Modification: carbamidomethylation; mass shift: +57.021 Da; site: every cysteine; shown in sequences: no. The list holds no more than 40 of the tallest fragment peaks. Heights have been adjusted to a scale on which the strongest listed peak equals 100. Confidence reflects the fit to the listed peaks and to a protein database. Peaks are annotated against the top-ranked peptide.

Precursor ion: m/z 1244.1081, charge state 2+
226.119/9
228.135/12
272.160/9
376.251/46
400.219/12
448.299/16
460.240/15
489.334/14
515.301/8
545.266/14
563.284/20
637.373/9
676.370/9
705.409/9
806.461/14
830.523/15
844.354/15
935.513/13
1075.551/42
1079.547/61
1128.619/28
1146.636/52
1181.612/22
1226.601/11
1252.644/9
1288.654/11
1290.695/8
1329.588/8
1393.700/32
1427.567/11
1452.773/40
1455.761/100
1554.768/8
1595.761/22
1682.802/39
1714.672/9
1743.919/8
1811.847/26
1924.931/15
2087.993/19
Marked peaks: 376.25 [y3 +PQK(+4.03)], 489.33 [y4 +L], 705.41 [y6 +SE], 806.46 [y7 +T], 935.51 [y8 +E], 1393.70 [y12], 1595.76 [y14 +SD], 1682.80 [y15 +S], 1811.85 [y16 +E], 1924.93 [y17 +I], 2087.99 [y18 +Y], 272.16 [b3 +TAV], 400.22 [b4 +Q], 563.28 [b5 +Y], 676.37 [b6 +I], 1288.65 [y11-H2O], 545.27 [b5-H2O]
Candidates: {"TAVQYIESSDSEEIETSELPQK(+4.03)": "fairly high, 90%"}
Mods: a SILAC label on K22; Formula: C105H163[2H]4N25O44; Intensity explained: 39%; Bond coverage: 12 of 21; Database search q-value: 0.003; Observed mass: 2486.202 Da

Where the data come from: Sample from Homo sapiens. Peptides were generated by digestion with trypsin. Recorded on Q Exactive HF-X. Multiply charged fragments may be listed at their singly charged m/z, since the data were charge-deconvoluted.